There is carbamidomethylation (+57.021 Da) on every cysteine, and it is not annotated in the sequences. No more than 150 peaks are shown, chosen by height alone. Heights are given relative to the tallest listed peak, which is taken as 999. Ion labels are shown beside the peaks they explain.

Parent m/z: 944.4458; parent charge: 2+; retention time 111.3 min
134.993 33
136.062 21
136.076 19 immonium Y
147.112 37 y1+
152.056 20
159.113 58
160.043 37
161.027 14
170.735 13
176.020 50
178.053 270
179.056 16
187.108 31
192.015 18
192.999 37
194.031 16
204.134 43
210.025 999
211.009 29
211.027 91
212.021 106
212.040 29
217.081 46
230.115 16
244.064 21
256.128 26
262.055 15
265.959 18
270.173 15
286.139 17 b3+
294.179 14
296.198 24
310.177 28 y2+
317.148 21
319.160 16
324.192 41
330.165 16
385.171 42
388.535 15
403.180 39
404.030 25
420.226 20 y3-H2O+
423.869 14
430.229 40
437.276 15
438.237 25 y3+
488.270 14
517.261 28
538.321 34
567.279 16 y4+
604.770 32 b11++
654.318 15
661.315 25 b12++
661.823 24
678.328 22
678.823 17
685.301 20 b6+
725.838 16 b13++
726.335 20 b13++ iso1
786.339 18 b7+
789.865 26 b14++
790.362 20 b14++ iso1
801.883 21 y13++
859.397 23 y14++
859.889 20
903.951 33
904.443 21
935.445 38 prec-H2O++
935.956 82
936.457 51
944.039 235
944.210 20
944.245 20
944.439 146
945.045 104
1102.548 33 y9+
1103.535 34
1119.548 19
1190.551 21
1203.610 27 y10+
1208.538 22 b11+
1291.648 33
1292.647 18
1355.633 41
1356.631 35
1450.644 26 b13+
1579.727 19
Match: AVDFDHTGHLDLEQYK
Match probability: 0.90
Not ruled out: none
Molecular formula: C84H122N22O28
Theoretical neutral mass: 1886.8799 Da
Explained intensity: 13%
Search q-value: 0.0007
Protein match: Sarcoplasmic calcium-binding protein, isoform C (CBP, M9PHB8)
Location: 222-237
Protein's organism: Drosophila melanogaster

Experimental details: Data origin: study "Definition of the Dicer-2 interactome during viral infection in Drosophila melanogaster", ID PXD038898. Derived from Drosophila melanogaster. The sample: material: whole adult flies; extract: anti-GFP immunoprecipitate. Cleavage enzyme: trypsin. Source instrument: Q Exactive.